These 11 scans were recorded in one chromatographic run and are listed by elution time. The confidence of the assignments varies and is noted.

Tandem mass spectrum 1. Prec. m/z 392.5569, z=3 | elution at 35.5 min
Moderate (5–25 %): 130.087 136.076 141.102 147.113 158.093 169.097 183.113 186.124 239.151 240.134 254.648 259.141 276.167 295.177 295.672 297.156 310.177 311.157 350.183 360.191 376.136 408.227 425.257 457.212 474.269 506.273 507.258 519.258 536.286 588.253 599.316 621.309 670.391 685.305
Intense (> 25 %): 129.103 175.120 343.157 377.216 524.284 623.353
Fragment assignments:
  175.120 y_1 +R
  276.167 y_2 +T
  377.216 y_3 +T
  524.284 y_4 +F
  623.353 y_5 +V
  425.257 b_4
  158.093 y_1-17
  259.141 y_2-17
  360.191 y_3-17
  506.273 y_4-18
  507.258 y_4-17
  239.151 b_2-18
  240.134 b_2-17
  169.097 b_3-17^2
  408.227 b_4-17
  536.286 b_5-17
  297.156 internal-PAQ
First choice: QKPAQVFTTR
How sure: very high

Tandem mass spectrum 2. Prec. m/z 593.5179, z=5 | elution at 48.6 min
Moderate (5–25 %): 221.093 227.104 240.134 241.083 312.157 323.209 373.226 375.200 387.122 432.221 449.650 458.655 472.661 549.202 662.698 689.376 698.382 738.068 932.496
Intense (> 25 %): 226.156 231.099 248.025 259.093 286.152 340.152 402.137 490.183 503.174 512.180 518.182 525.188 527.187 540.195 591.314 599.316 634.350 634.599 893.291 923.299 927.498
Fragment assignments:
  373.226 y_3 +PTR
  599.316 y_5 +PE
  591.314 y_10^2
  689.376 y_12^2 +PV
  662.698 y_18^3
  738.068 y_20^3 +PE
  259.093 b_2 +EE
  241.083 b_2-18
  340.152 b_3-18
  231.099 a_2
  323.209 internal-PPK
First choice: EEVAPPKPEPASQPKPVPVEEKPEPTR selected as M+1
How sure: high

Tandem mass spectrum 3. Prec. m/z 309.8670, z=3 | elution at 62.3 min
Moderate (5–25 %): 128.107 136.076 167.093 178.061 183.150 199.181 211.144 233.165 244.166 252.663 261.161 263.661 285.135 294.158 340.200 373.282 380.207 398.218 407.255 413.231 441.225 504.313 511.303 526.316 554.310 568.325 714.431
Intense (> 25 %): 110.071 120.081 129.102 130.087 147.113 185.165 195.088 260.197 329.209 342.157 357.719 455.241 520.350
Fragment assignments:
  147.113 y_1 +K
  260.197 y_2 +L
  373.282 y_3 +L
  520.350 y_4 +F
  329.209 y_5^2 +H
  714.431 y_6 +G
  357.719 y_6^2
  407.255 y_7^2 +V
  554.310 b_5
  129.102 y_1-18
  130.087 y_1-17
  185.165 a_2
  526.316 a_5
  167.093 internal-GH-28
  195.088 internal-GH
  233.165 internal-FL-28
  261.161 internal-FL
  285.135 internal-HF
  294.158 internal-VGH
  342.157 internal-GHF
  398.218 internal-HFL
  441.225 internal-VGHF
  455.241 internal-GHFL
  511.303 internal-HFLL
  110.071 imm(H)
  120.081 imm(F)
First choice: LVGHFLLK selected as M+1
How sure: very high

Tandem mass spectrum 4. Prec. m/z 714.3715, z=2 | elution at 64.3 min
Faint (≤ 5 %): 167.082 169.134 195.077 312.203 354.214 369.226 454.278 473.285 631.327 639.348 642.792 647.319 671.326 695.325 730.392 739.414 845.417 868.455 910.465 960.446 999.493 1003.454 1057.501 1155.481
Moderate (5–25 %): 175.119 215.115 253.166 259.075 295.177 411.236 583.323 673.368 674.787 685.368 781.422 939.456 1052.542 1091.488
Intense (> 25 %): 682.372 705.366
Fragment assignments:
  175.119 y_1 +R
  647.319 y_5
  1003.454 y_9
  312.203 b_2 +(+42.01)-IR
  781.422 b_7
  910.465 b_8 +E
  1057.501 b_9 +M(+15.99)
  354.214 y_3-17
  454.278 y_4-64
  583.323 y_5-64
  939.456 y_9-64
  1052.542 y_10-64
  295.177 b_2-17
  682.372 parent-64^2
  705.366 parent-18^2
First choice: (+42.01)-IRLPSGDEM(+15.99)PVR
How sure: high

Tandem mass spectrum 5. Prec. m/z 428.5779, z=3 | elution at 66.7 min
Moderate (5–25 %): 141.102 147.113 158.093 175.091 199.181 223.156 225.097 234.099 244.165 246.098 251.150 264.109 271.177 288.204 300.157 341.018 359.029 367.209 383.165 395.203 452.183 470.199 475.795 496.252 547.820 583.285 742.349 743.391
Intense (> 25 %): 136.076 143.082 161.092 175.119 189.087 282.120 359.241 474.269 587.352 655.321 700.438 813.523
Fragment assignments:
  175.119 y_1 +R
  288.204 y_2 +I
  359.241 y_3 +A
  474.269 y_4 +D
  587.352 y_5 +I
  700.438 y_6 +L
  813.523 y_7 +I
  475.795 y_8^2 +H
  547.820 y_10^2 +GS
  189.087 b_2 +ST
  470.199 b_5 +GSH
  583.285 b_6 +I
  158.093 y_1-17
  271.177 y_2-17
  161.092 a_2
  223.156 internal-HI-28
  225.097 internal-SH
  251.150 internal-HI
  264.109 internal-GSH-18
  282.120 internal-GSH
  300.157 internal-IDA
  383.165 internal-TGSH
  395.203 internal-GSHI
First choice: STGSHILIDAIR selected as M+1
How sure: very high

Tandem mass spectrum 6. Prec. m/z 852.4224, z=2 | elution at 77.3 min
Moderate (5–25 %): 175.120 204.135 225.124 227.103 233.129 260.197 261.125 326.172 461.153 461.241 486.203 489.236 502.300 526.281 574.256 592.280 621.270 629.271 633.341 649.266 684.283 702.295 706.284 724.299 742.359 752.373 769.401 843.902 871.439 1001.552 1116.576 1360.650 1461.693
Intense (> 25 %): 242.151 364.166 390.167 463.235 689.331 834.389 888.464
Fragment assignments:
  260.197 y_2 +LK
  502.300 y_4 +NQ
  633.341 y_5 +M
  888.464 y_8 +PSA
  1001.552 y_9 +I
  1116.576 y_10 +D
  1360.650 y_12 +DE
  1461.693 y_13 +T
  242.151 b_2 +LQ
  702.295 b_6
  871.439 y_8-17
  225.124 b_2-17
  326.172 b_3-17
  684.283 b_6-18
  461.153 internal-TDED
  629.271 internal-PSAMNQ
First choice: LQTDEDIPSAMNQLK selected as M+1
How sure: very high

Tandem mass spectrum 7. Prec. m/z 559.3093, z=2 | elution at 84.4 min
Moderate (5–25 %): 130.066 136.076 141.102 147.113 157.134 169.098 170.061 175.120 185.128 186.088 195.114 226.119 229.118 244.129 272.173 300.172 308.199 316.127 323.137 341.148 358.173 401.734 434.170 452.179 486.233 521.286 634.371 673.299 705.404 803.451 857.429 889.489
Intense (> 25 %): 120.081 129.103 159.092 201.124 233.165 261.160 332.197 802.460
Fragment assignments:
  175.120 y_1 +R
  521.286 y_4 +QAF
  634.371 y_5 +L
  705.404 y_6 +A
  802.460 y_7 +P
  401.734 y_7^2
  889.489 y_8 +S
  229.118 b_2 +DI
  201.124 a_2
  120.081 imm(F)
First choice: DISPALQAFR
How sure: moderate

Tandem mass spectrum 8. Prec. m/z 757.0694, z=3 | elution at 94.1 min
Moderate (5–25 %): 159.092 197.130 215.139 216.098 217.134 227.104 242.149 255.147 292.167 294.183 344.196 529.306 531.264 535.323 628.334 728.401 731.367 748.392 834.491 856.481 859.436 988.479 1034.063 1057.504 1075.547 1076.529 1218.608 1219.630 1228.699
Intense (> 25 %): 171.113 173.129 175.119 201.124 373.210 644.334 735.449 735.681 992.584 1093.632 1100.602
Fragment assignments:
  294.183 y_2 +FK
  535.323 y_4 +QL
  735.449 y_6 +TV
  992.584 y_9 +GTV
  1093.632 y_10 +T
  531.264 b_4
  644.334 b_5 +L
  731.367 b_6 +S
  859.436 b_7 +Q
  988.479 b_8 +E
  1057.504 b_9-18
First choice: KC(+57.02)LELSQESVTGTVTVQLFK selected as M+2
How sure: very high

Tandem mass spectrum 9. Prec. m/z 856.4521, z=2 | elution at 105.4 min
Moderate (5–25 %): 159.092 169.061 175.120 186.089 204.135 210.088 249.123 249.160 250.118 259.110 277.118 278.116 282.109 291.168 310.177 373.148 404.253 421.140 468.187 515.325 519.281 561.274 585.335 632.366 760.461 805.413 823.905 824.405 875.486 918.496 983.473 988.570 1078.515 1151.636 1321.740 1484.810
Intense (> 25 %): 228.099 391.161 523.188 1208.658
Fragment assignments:
  204.135 y_2 +GK
  291.168 y_3 +S
  404.253 y_4 +L
  519.281 y_5 +D
  632.366 y_6 +L
  760.461 y_7 +K
  875.486 y_8 +D
  988.570 y_9 +I
  1151.636 y_10 +Y
  1208.658 y_11 +G
  1321.740 y_12 +L
  1484.810 y_13 +Y
  228.099 b_2 +(+42.01)-AN
  391.161 b_3 +Y
  561.274 b_5 +LG
  210.088 b_2-18
  373.148 b_3-18
  250.118 internal-NY-28
  278.116 internal-NY
First choice: (+42.01)-ANYLGYIDKLDLSGK
How sure: high

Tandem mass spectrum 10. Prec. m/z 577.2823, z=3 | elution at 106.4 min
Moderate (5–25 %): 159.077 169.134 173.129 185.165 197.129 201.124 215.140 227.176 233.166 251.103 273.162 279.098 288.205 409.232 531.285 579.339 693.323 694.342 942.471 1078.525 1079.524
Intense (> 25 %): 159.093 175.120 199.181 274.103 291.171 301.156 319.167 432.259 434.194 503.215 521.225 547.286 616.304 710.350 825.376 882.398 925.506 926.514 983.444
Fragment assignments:
  175.120 y_1 +R
  432.259 y_4 +SAV
  547.286 y_5 +D
  710.350 y_6 +Y
  825.376 y_7 +D
  882.398 y_8 +G
  983.444 y_9 +T
  693.323 y_6-17
  1078.525 y_10-18
  159.077 internal-TG
  173.129 internal-SI-28
  197.129 internal-LT-18
  199.181 internal-IL-28
  201.124 internal-SI
  215.140 internal-LT
  227.176 internal-IL
  251.103 internal-DY-28
  274.103 internal-TGD
  279.098 internal-DY
  1079.524 y_10-18 13C
First choice: (+43.01)-LYNSILTGDYDSAVR
How sure: moderate

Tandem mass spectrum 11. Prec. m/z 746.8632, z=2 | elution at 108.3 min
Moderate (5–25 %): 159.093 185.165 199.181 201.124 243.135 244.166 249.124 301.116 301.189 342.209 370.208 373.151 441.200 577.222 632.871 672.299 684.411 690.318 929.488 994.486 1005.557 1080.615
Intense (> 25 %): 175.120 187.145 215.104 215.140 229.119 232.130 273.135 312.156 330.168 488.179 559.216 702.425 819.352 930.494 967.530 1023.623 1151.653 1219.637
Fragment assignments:
  232.130 y_2 +VN
  577.222 b_5
  690.318 b_6 +L
  819.352 b_7 +E
  215.104 y_2-17
  373.151 b_3-18
  488.179 b_4-18
  559.216 b_5-18
  672.299 b_6-18
  249.124 a_2
  301.116 internal-NDA
  312.156 internal-LDT-18
  330.168 internal-LDT
First choice: EFNDALELDTIVN
How sure: high

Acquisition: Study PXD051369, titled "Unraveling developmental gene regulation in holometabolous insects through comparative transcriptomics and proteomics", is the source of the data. The origin of the sample is Bombyx mori. Conditions of this sample: material: whole animal; time: pupa, day 3 post-pupation; stage: pupa. Protease used: trypsin. MS/MS on Orbitrap Exploris 480, fragmentation by HCD.